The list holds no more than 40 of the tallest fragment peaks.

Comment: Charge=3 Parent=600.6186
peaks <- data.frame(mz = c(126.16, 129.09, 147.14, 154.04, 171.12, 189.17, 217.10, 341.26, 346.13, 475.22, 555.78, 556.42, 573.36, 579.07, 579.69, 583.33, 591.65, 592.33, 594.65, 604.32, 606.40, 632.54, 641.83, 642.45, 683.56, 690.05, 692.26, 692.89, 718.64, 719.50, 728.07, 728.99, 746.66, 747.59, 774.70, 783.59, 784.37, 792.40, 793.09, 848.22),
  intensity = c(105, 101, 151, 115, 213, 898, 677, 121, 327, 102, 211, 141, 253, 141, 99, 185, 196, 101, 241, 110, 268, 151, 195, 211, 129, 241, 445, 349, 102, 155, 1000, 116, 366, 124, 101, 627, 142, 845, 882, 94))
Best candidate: SEEATATHQQLEEAQK, probability 99%
Theoretical neutral mass: 1798.8333 Da
Error: +0.4 ppm
Peak assignments: {"147.14": "y1", "475.22": "y4", "604.32": "y5", "555.78": "y9 2+", "606.40": "y10 2+", "641.83": "y11 2+", "692.26": "y12 2+", "792.40": "y14 2+", "217.10": "b2", "129.09": "y1-H2O", "189.17": "a2", "346.13": "b3 or y3", "728.07": "y13 2+ or b13 2+", "594.65": "prec-H2O 3+"}

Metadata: Proteins were proteolysed with trypsin. The technique used to fragment the peptides was HCD. Fragment m/z values are accurate only to about 0.5.